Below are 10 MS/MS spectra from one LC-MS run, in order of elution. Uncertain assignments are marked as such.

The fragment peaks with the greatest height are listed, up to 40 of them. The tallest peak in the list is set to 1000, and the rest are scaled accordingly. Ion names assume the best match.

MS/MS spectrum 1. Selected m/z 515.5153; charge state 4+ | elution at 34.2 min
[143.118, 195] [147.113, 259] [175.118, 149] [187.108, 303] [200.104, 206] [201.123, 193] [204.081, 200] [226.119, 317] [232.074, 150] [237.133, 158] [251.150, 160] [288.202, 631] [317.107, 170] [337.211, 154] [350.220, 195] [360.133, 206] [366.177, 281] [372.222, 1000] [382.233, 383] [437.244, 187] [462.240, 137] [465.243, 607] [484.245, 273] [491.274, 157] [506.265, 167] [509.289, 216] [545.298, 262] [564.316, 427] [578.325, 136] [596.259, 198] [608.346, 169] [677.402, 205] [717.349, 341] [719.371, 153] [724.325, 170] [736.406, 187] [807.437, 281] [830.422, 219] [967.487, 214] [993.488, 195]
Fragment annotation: y3 at 372.22, b4 at 465.24, b5 at 564.32, b13-H2O 2+ at 717.35, PQ internal at 226.12, a2 at 187.11, y7 at 807.44, DLH internal at 366.18, y8 2+ at 484.25, y1 at 147.11, y4 at 509.29, y8 at 967.49, AQ internal at 200.10, C(+57.02)AQ internal at 360.13, b6 at 677.40, C(+57.02)A-CO internal at 204.08, LHV internal at 350.22, b9 at 993.49, IS internal at 201.12, y6 at 736.41, SND internal at 317.11, y5 at 608.35, LH internal at 251.15, HV internal at 237.13, y4-H2O at 491.27, y6-NH3 at 719.37, C(+57.02)A internal at 232.07
Candidate: VDLHVISNDVC(+57.02)AQVHPQK (0.99)
Molecular formula: C88H143N27O28S
Monoisotopic mass: 2058.0317 Da
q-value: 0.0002
Protein match: Prostate-specific antigen (KLK3, P07288)

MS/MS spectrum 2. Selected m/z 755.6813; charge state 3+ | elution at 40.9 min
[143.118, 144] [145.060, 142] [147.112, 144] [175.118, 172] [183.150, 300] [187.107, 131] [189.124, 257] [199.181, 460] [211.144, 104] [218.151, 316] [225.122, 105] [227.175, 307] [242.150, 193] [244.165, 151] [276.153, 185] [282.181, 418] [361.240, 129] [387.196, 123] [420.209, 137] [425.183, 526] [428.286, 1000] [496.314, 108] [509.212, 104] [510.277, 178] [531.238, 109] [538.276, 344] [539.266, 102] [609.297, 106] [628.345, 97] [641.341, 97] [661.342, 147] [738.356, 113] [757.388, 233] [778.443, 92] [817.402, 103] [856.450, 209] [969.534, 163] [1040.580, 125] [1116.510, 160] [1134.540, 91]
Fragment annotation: y6 at 757.39, y7 at 856.45, y1 at 175.12, y8 at 969.53, y7-NH3 2+ at 420.21, y9 at 1040.58, y3 at 387.20, y5 at 628.35
Candidate: AC(+57.02)C(+57.02)TTQNC(+57.02)NLALVELQPDR as its M+2 isotope (0.80)

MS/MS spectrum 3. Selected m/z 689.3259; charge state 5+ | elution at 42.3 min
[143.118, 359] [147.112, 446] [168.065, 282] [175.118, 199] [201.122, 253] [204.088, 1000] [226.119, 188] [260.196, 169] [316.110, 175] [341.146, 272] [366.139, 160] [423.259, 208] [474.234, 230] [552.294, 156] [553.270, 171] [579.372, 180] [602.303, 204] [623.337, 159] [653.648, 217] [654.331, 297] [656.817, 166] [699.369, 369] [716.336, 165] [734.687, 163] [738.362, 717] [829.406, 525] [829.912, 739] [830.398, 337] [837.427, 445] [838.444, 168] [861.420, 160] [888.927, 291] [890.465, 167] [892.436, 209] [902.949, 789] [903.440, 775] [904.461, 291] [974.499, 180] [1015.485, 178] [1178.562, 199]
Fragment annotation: b16 2+ at 902.95, b15 2+ M+1 at 829.91, y6 at 738.36, b15 2+ at 829.41, y1 at 147.11, y7 at 837.43, b13 2+ at 699.37, PGAD internal at 341.15, b18 3+ at 653.65, y3 at 423.26, b16 3+ at 602.30, PGA internal at 226.12, b19 2+ at 1015.49, b15 3+ at 553.27, y2 at 260.20, b21 3+ at 734.69, y5 at 623.34, y4 at 552.29
Candidate: AIRPTEEGGLHVHMEFPGADGC(+57.02)NQVDAEYLK as its M+2 isotope (0.75) / AIRPTEEGGLHVHMEFPGADGC(+57.02)N(+0.98)QVDAEYLK as its M+1 isotope (0.10)
Deamidation and a 13C precursor both add about 1 Da.
Protein match: Lipocalin-15 (LCN15, Q6UWW0)

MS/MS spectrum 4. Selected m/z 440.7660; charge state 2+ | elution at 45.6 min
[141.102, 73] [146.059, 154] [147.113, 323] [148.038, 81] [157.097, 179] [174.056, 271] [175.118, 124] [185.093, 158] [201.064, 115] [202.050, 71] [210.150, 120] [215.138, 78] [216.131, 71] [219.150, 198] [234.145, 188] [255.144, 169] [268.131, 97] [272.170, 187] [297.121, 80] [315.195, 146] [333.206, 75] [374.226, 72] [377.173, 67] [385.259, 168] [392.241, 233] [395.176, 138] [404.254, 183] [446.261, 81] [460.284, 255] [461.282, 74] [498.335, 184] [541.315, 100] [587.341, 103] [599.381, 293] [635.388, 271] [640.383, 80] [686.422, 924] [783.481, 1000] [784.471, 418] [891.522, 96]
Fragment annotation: y7 at 783.48, y6 at 686.42, y5 at 599.38, y7 2+ at 392.24, y2 at 272.17, y4 at 498.34, PS-CO internal at 157.10, y2-NH3 at 255.14, y3 at 385.26, PS internal at 185.09, y1 at 175.12, TI internal at 215.14
Candidate: PPSTILPR (0.95)
Molecular formula: C40H69N11O11
Monoisotopic mass: 879.5178 Da
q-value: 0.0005

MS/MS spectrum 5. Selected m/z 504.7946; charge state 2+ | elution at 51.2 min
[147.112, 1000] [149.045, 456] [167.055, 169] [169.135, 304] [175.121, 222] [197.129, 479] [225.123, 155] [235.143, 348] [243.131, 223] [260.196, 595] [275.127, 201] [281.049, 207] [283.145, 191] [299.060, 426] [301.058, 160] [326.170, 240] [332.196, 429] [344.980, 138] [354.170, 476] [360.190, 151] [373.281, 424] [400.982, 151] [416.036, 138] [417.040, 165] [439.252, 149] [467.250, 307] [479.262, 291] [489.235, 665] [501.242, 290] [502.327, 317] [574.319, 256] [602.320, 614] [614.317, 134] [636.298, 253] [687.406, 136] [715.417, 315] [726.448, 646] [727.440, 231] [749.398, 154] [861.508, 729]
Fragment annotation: y1 at 147.11, y7 at 861.51, YT(-18.01)IE internal at 489.24, y2 at 260.20, y3 at 373.28, y4 at 502.33, b5 at 636.30, T(-18.01)IE internal at 326.17, a2 at 283.15, YT(-18.01)I internal at 360.19, T(-18.01)IEI internal at 439.25
Candidate: FYT(-18.01)IEILK (0.85)
Molecular formula: C51H77N9O12
Monoisotopic mass: 1007.5692 Da
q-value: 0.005
Protein match: Prolactin-inducible protein (PIP, P12273)

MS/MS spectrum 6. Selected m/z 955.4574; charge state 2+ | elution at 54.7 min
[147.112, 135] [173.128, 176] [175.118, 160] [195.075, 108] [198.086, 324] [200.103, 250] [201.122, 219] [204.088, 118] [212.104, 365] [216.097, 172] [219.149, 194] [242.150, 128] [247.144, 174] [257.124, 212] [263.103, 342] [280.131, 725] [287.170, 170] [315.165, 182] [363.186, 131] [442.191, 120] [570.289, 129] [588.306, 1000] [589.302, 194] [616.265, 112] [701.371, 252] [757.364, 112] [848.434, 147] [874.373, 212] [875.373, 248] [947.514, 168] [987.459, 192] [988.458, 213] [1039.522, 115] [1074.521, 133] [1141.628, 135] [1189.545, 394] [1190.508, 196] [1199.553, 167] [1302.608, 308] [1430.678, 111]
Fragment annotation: y2 at 280.13, b11 at 1189.55, y2-NH3 at 263.10, b3-H2O at 198.09, b12 at 1302.61, b9 M+1 at 988.46, b8 at 874.37, b9 at 987.46, b4 at 315.17, b3 at 216.10, a4 at 287.17, b10 at 1074.52, b14-H2O 2+ at 757.36, b13 at 1430.68
Candidate: GSAVC(+57.02)VYHLSDIQTVFN (0.99)
Molecular formula: C84H128N22O27S
Monoisotopic mass: 1908.9040 Da
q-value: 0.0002
Protein match: Semaphorin-3C (SEMA3C, Q99985)

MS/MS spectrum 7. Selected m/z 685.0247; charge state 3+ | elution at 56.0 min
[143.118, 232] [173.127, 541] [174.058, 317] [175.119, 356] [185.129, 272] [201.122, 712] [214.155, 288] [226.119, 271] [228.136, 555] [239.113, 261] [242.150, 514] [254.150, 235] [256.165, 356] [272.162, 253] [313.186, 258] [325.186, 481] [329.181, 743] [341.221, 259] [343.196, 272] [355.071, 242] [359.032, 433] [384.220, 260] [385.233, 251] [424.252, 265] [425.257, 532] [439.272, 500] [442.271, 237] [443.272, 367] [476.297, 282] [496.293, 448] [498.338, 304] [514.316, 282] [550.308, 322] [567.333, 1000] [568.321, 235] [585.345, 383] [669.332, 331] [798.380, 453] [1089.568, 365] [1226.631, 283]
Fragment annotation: b4 at 329.18, y9 at 1089.57, y11-H2O 2+ at 669.33, y10 at 1226.63, b5-H2O at 424.25, b3 at 272.16, b5 at 442.27, b3-H2O at 254.15, a2 at 143.12
Candidate: AVTGLQQEHDKQ(+0.98)KAEELK (0.60)

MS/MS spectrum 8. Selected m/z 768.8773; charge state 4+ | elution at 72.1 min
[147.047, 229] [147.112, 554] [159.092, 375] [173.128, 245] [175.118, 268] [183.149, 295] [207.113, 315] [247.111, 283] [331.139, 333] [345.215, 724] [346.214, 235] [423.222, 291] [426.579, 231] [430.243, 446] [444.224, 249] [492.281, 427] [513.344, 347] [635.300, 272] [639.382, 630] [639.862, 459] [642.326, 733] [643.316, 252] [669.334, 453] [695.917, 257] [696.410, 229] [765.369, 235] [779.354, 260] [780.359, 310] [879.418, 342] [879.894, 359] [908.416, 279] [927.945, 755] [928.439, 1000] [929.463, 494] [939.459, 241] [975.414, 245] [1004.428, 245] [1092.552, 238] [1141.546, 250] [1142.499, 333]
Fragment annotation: y15 2+ M+1 at 928.44, y15 2+ at 927.95, y1 at 147.11, y7 at 929.46, y14 2+ at 879.42, b3 at 331.14, y3 at 423.22, b4 at 444.22, b9-NH3 at 975.41
Candidate: QMALDVYNGLLPPYASC(+57.02)HLTELYFEK (0.90)
Molecular formula: C141H210N32O41S2
Monoisotopic mass: 3071.4773 Da
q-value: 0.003
Protein match: Prostatic acid phosphatase (ACP3, P15309)

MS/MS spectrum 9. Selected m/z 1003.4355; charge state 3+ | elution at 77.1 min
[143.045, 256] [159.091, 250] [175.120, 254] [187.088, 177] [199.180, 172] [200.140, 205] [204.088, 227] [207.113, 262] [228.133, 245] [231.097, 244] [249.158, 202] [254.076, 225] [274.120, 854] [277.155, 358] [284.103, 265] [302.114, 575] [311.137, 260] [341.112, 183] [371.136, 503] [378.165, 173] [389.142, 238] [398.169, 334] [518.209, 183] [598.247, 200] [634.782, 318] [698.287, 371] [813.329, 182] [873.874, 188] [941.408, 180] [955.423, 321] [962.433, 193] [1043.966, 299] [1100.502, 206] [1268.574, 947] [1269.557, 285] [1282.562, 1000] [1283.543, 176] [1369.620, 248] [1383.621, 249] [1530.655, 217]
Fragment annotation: nothing assigned
Candidate: unknown

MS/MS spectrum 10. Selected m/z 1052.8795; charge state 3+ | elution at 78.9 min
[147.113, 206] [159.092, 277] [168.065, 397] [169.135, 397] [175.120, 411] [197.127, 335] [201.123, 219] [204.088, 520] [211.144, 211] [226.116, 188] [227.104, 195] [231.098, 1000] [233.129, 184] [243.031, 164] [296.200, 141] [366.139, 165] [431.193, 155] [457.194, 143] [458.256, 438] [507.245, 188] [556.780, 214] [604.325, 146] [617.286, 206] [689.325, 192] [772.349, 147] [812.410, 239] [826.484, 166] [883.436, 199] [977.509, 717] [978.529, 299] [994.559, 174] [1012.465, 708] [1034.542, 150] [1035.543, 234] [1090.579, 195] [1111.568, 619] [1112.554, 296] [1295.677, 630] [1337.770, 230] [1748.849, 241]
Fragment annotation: y7 at 977.51, b9 at 1012.47, b12 at 1295.68, b10 at 1111.57, y3-H2O at 458.26, y1 at 175.12, Imm-W at 159.09, y14 at 1748.85, b7 at 812.41, b8 at 883.44, b20 2+ at 1090.58, y4 at 604.33
Candidate: SVHPYEVAEVIALPVEQGNFPYLQW(+15.99)VR (0.40)

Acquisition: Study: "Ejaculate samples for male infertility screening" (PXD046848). Sample source (organism): Homo sapiens. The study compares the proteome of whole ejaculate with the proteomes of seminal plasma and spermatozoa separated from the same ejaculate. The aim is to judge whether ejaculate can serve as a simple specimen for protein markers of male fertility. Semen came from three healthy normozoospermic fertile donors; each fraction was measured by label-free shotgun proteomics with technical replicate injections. Sample conditions: material: seminal plasma; clinical group: healthy normozoospermic fertile. Peptides were generated by digestion with trypsin. Acquisition was done on Q Exactive HF.